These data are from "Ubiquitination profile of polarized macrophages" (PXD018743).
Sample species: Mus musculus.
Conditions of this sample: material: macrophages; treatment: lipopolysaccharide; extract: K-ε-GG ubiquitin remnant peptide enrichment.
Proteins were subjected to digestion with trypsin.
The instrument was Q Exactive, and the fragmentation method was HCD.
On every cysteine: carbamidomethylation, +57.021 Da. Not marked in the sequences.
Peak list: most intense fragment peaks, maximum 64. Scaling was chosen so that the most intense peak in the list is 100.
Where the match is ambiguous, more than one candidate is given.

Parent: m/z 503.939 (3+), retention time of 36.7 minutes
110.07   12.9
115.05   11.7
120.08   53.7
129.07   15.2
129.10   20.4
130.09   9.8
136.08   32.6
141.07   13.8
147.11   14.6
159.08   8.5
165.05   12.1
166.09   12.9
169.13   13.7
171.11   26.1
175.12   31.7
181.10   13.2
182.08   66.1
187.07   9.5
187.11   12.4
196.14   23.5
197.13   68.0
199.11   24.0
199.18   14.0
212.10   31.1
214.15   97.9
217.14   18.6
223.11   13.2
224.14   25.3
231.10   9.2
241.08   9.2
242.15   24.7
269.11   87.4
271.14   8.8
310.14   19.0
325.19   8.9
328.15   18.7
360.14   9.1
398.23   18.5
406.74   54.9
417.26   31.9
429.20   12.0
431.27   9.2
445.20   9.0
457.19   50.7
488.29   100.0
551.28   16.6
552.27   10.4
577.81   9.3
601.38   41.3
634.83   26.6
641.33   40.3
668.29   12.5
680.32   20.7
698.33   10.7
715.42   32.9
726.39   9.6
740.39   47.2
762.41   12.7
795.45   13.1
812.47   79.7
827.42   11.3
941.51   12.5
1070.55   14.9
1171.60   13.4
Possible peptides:
1) QLPTEEPNIAK[+114.0429]R (confidence 99%)
Modified residues: a diglycine remnant of ubiquitin on K11; Chemical formula: C64H108N20O22; Matched intensity: 55%; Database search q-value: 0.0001; From protein: Radiation-inducible immediate-early gene IEX-1 (Ier3, P46694); Protein's organism: Mus musculus; Precursor neutral mass: 1508.795 Da; Residues the ladder does not order: Q1-L2
Marked peaks: 171.11 int. PT-CO, 175.12 y1, 181.10 int. PT-H2O, 199.11 int. PT, 212.10 int. PN, 214.15 a2, 224.14 b2-H2O, 231.10 int. TE, 242.15 b2, 310.14 int. PTE-H2O, 325.19 int. PNI, 328.15 int. PTE, 360.14 int. TEE, 398.23 y6-NH3++, 406.74 y6++, 417.26 y2, 457.19 int. PTEE, 488.29 y3, 551.28 b5-H2O, 552.27 b5-NH3, 601.38 y4, 634.83 y10++, 668.29 int. PTEEPN, 680.32 b6-H2O, 698.33 b6, 715.42 y5, 795.45 y6-NH3, 812.47 y6, 941.51 y7, 1070.55 y8, 1171.60 y9